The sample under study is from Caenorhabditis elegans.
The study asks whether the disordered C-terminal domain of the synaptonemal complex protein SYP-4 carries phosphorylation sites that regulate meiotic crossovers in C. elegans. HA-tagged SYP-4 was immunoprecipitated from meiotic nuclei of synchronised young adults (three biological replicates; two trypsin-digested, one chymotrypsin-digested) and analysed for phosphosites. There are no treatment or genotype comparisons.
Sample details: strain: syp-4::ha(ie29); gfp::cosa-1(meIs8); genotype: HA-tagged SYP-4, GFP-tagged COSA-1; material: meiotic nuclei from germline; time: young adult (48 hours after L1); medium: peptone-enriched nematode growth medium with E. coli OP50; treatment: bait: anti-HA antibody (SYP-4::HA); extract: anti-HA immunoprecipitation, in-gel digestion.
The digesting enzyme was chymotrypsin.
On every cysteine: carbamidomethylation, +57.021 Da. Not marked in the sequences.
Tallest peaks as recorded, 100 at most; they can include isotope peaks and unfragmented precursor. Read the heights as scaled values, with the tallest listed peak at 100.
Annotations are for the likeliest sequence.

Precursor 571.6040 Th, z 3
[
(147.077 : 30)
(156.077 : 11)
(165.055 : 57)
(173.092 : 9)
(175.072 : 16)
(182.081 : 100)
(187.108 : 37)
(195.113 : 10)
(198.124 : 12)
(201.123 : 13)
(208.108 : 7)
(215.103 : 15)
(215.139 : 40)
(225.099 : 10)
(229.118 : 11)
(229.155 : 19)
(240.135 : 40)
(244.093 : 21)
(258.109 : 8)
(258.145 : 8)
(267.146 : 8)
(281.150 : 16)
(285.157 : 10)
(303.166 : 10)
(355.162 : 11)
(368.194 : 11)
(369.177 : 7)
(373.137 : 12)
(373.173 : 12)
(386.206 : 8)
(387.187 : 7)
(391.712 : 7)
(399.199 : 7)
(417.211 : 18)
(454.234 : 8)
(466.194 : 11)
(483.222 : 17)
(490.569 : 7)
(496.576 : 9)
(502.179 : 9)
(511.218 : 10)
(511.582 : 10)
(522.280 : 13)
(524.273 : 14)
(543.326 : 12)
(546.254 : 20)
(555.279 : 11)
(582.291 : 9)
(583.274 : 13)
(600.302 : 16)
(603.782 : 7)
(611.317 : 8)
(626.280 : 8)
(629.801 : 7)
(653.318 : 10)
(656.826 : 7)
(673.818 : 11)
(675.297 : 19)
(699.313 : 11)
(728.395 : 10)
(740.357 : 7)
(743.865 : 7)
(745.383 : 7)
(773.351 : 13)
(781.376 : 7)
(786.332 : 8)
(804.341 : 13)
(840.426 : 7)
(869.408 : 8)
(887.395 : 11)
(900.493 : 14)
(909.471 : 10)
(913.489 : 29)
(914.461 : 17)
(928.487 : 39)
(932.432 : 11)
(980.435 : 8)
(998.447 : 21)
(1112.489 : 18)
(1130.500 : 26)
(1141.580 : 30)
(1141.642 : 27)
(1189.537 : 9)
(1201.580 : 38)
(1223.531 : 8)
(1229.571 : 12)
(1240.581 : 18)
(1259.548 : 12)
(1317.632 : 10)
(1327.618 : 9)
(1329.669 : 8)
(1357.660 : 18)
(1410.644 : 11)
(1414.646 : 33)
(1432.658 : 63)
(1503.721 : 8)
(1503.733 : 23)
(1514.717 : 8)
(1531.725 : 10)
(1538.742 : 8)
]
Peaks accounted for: y1 at 182.08, y2 at 281.15, y4 at 524.27, y5 at 653.32, y6 at 781.38, y7 at 909.47, y11 at 1410.64, y12 at 1538.74, b2 at 175.07, b3 at 303.17, b4 at 417.21, b5 at 546.25, b6 at 675.30, b7 at 804.34, b8 at 932.43, b10 at 1189.54, b11 at 1317.63, b12 at 1432.66, b13 at 1531.73, b3-H2O at 285.16, b4-H2O at 399.20, b7-H2O at 786.33, b12-H2O at 1414.65, a2 at 147.08, a13 at 1503.73, internal EKD-H2O at 355.16, internal EKQ-H2O at 368.19, internal EEK-H2O at 369.18, internal NEE at 373.14, internal EKD at 373.17, internal EKQ at 386.21, internal EEK at 387.19, internal NEEE at 502.18
Top candidate: SSKNEEEKQEKDVY
Est. probability: 99%
Precursor error: +0.1 ppm | Cleavages seen: 12 of 13 | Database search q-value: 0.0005 | Protein's organism: Caenorhabditis elegans | Order not shown by the fragments: none